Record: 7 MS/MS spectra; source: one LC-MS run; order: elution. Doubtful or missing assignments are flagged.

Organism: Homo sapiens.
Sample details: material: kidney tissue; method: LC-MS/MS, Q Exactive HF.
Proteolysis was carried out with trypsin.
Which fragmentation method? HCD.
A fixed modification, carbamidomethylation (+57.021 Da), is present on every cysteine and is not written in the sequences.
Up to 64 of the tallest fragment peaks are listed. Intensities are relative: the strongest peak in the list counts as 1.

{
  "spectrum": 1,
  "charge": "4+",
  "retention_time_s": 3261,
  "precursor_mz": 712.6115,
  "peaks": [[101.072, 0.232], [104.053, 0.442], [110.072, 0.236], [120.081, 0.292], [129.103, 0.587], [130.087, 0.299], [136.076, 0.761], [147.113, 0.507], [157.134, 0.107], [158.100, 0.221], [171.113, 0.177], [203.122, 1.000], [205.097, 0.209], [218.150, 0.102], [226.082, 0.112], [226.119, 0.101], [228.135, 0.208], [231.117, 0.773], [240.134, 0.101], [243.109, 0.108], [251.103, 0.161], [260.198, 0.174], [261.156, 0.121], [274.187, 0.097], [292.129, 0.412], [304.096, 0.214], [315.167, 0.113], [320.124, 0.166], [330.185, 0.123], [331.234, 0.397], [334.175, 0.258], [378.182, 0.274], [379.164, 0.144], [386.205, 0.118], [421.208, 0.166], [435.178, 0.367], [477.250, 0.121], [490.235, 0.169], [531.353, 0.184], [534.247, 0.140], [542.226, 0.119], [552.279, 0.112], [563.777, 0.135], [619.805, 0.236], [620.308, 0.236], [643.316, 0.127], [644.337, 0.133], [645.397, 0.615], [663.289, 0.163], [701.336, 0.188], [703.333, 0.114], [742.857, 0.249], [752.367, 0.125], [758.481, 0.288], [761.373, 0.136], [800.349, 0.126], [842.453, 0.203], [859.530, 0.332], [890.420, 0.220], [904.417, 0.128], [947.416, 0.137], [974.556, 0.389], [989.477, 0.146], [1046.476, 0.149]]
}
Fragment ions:
101.072  Imm-Q
104.053  Imm-M
110.072  Imm-H
129.103  y1-H2O
130.087  y1-NH3
136.076  Imm-Y
147.113  y1
203.122  a2
228.135  VQ internal
231.117  b2
243.109  NQ internal
260.198  y2
315.167  LNS internal
330.185  b3
331.234  y3
386.205  NSIA internal
531.353  y5
619.805  b11++
620.308  b11++ M+1
645.397  y6
701.336  b12++
742.857  b13-H2O++
758.481  y7
859.530  y8
974.556  y9
ID: MVVQKPHGTMEYTAGNQDTLNSIALK selected as M+1
Confidence: good
Bond coverage: 12 of 25
Organism: Homo sapiens
Order not shown by the fragments: M1-V2, Q4-E11, T13-Q17, S22-I23

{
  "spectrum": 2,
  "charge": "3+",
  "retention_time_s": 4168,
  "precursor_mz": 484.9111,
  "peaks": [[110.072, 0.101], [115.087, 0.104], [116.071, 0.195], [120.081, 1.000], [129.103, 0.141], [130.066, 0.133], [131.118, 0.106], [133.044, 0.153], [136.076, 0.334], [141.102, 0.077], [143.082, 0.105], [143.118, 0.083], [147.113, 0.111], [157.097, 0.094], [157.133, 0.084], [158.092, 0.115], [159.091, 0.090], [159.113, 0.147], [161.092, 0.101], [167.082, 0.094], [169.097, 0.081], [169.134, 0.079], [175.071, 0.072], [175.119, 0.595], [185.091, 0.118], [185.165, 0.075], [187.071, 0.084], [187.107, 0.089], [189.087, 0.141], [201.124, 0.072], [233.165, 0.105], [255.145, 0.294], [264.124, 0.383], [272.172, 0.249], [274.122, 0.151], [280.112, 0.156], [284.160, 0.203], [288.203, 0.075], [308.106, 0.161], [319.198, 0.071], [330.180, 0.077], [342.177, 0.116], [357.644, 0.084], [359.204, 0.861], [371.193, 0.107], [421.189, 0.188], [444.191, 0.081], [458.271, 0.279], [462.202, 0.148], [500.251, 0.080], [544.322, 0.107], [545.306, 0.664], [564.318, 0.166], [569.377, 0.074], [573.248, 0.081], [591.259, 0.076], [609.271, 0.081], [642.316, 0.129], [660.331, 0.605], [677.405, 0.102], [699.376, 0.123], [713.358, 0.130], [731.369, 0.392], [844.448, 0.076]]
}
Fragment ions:
120.081  Imm-F
133.044  Imm-C(cam)
157.097  SP-CO internal
158.092  y1-NH3
159.113  SV-CO internal
161.092  a2
167.082  SP-H2O internal
169.097  SV-H2O internal
175.119  y1
185.091  SP internal
187.071  AD internal
187.107  SV internal
189.087  b2
255.145  y2-NH3
272.172  y2
274.122  LC internal
280.112  CF-CO internal
284.160  b3-H2O
308.106  CF internal
342.177  y3-NH3
359.204  y3
371.193  SVSP internal
421.189  LCF internal
444.191  b4-H2O
458.271  y4
462.202  b4
545.306  y5
591.259  b5-H2O
609.271  b5
642.316  y6-H2O
660.331  y6
713.358  y7-H2O
731.369  y7
844.448  y8
ID: STLCFLADSVSPR
Confidence: firm
Bond coverage: 10 of 12
Organism: Homo sapiens
Order not shown by the fragments: S1-T2, L3-C4

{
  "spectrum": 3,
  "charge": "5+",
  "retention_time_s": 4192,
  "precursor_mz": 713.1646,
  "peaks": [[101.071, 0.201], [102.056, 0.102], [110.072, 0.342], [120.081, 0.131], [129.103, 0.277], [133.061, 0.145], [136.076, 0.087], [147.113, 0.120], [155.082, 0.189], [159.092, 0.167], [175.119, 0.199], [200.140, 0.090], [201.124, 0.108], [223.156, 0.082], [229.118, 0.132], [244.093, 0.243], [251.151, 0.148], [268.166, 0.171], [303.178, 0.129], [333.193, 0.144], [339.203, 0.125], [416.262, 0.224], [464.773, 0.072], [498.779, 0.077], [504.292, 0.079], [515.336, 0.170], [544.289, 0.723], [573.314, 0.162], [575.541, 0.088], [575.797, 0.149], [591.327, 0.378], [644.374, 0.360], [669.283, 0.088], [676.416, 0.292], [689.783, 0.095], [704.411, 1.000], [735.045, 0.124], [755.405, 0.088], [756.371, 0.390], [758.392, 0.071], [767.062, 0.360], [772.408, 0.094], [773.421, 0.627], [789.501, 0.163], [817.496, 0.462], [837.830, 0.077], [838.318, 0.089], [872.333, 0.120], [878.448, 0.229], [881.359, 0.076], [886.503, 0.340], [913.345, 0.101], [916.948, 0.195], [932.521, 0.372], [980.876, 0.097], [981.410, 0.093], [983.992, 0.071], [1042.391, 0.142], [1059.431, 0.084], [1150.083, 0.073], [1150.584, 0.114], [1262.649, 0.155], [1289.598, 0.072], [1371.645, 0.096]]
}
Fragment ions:
101.071  Imm-Q
102.056  Imm-E
110.072  Imm-H
120.081  Imm-F
129.103  y1-H2O
147.113  y1
155.082  PG internal
159.092  Imm-W
200.140  AK internal
201.124  VT internal
229.118  LD internal
244.093  DQ internal
268.166  PGL internal
333.193  y2
339.203  PGLA internal
504.292  b4
544.289  y4
573.314  b5-H2O
591.327  b5
676.416  a6
704.411  b6
756.371  y6
767.062  y20+++
789.501  a7
817.496  b7
916.948  y15++
932.521  b8
1150.083  y20++
1150.584  y20++ M+1
1262.649  b11
1371.645  y11
ID: RVTFSLLDQSDPGLAKPQHVTETFHPDPNWK selected as M+1
Confidence: good
Bond coverage: 12 of 30
Organism: Homo sapiens
Order not shown by the fragments: R1-F4, Q9-D11, P12-K16, P17-V20, T21-H25, P26-D27, P28-N29

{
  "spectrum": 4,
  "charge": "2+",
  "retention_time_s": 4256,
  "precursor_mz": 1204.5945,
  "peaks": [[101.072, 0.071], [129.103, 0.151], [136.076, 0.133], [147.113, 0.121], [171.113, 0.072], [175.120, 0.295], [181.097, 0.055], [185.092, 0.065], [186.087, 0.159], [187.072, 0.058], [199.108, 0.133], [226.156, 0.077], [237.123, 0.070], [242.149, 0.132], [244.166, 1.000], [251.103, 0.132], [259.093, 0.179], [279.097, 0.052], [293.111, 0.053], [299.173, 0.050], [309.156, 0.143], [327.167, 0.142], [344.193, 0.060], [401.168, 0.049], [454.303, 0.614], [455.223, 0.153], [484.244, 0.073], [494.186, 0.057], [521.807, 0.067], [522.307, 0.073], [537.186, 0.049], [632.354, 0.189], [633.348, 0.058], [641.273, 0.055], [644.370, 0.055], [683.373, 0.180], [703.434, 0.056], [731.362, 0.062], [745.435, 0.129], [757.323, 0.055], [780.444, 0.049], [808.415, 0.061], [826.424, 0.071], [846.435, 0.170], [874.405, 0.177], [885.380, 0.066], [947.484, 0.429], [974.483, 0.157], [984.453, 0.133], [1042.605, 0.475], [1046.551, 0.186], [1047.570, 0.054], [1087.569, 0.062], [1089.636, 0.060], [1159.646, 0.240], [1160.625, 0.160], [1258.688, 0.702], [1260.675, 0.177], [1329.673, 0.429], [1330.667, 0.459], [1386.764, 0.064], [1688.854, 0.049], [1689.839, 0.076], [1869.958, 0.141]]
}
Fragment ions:
101.072  Imm-Q
129.103  y1-H2O
136.076  Imm-Y
147.113  y1
171.113  TP-CO internal
181.097  TP-H2O internal
186.087  QG internal
199.108  TP internal
226.156  y2-H2O
237.123  a2
244.166  y2
309.156  PTQ-H2O internal
327.167  PTQ internal
454.303  y4
455.223  PTQQ internal
683.373  y7
846.435  y8
947.484  y9
1046.551  y10
1159.646  y11
1386.764  y13
1689.839  y16
ID: YTPTQQGN[Deamidated]MQVLVTYGGDPIPK
Confidence: tentative
Alternative assignments: YTPTQQ[Deamidated]GNMQVLVTYGGDPIPK, speculative; YTPTQ[Deamidated]QGNMQVLVTYGGDPIPK, speculative
Organism: Homo sapiens

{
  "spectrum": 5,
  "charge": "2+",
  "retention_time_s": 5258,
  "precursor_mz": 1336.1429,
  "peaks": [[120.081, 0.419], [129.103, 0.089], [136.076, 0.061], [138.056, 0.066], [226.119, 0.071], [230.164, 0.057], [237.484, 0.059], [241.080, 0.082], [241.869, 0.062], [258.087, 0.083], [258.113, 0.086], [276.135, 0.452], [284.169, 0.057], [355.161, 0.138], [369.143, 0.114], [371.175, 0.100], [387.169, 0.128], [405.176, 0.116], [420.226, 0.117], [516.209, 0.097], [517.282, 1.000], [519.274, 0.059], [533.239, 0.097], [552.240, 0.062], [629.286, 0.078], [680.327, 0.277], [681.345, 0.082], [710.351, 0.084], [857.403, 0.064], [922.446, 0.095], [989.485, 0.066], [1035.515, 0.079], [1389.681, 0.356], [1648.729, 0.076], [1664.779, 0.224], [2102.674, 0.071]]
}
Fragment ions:
120.081  Imm-F
129.103  y1-H2O
136.076  Imm-Y
226.119  PQ internal
276.135  b2
355.161  PQE internal
371.175  PCL internal
387.169  b3-H2O
405.176  b3
420.226  y3
516.209  b4-NH3
517.282  y4
533.239  b4
710.351  PQELNQ internal
922.446  y7
989.485  b8-NH3
1035.515  y8
1389.681  y11
1664.779  y14
ID: FQEQFLNVSGMPQELNQYPCLK selected as M+1
Confidence: good
Bond coverage: 9 of 21
Organism: Homo sapiens
Order not shown by the fragments: F1-Q2, F5-V8, S9-M11, P12-E14, N16-Y18, C20-K22

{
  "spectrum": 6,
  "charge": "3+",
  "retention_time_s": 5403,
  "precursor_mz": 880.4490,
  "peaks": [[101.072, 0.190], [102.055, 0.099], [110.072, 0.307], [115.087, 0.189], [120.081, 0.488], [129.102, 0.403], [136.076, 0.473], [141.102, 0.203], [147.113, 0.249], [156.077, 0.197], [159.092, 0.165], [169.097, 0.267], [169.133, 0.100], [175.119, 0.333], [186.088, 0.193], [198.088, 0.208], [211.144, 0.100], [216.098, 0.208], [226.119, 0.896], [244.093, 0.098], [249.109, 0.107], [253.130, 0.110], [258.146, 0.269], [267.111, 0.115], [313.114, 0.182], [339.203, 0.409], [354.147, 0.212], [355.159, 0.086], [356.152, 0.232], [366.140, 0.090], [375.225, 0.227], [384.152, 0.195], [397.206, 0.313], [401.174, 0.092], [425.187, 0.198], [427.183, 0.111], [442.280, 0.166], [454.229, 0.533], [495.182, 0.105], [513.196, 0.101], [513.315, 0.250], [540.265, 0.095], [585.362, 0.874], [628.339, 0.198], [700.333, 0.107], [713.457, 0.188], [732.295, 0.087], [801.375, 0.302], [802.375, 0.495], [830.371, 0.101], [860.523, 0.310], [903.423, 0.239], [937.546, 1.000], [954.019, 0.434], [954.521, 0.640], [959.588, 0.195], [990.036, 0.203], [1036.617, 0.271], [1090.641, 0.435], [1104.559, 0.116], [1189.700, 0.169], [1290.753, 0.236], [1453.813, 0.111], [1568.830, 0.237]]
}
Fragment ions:
101.072  Imm-Q
102.055  Imm-E
120.081  Imm-F
129.102  y1-H2O
136.076  Imm-Y
147.113  y1
198.088  b3-H2O
216.098  b3
258.146  y2-H2O
313.114  b4-NH3
339.203  PQI internal
375.225  y3
384.152  b5-NH3
401.174  b5
454.229  PQID internal
513.196  b6-NH3
585.362  y5
713.457  y6
732.295  b8
860.523  y7
954.019  y16++
954.521  y16++ M+1
959.588  y8
1090.641  y9
1189.700  y10
1290.753  y11
1453.813  y12
1568.830  y13
ID: GGTNAEMAPQIDYTVMVFKPIVEK selected as M+1
Confidence: good
Bond coverage: 14 of 23
Organism: Homo sapiens
Order not shown by the fragments: G1-T3, N4-A5, E6-A8, P9-I11, P20-I21, V22-E23

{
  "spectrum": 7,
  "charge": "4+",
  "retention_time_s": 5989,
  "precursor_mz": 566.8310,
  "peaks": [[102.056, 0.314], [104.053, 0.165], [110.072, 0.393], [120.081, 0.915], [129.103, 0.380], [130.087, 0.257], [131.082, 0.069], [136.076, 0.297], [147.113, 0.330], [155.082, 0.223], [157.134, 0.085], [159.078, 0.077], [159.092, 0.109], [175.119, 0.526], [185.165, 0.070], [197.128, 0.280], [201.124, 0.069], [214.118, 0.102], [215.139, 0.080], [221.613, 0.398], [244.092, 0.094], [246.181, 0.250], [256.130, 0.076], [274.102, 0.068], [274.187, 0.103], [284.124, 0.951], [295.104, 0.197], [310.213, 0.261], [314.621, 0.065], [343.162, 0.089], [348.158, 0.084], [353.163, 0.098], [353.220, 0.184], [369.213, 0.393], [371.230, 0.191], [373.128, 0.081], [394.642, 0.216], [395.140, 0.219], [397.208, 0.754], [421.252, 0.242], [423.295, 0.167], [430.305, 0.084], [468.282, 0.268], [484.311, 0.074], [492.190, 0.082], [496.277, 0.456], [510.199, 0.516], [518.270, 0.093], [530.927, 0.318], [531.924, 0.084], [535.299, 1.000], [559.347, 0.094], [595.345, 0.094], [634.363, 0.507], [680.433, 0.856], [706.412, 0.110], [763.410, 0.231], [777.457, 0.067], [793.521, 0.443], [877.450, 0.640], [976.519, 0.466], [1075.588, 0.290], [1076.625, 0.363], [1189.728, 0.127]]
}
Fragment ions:
102.056  Imm-E
120.081  Imm-F
155.082  PG internal
175.119  y1
197.128  PV internal
214.118  VN internal
244.092  NE internal
274.187  y2
284.124  PGE internal
310.213  PVL internal
343.162  VNE internal
353.220  b3-H2O
371.230  b3
397.208  LPGE internal
421.252  y3
423.295  PVLL internal
468.282  b4
496.277  PGEIV internal
518.270  y4-NH3
535.299  y4
595.345  PGEIVV internal
634.363  y5
680.433  b6
763.410  y6
793.521  b7
877.450  y7
976.519  y8
1075.588  y9
1076.625  b10
1189.728  b11
ID: KLEPVLLPGEIVVNEVNFVR
Confidence: firm
Bond coverage: 14 of 19
Organism: Homo sapiens
Order not shown by the fragments: K1-E3, V5-L6, P8-E10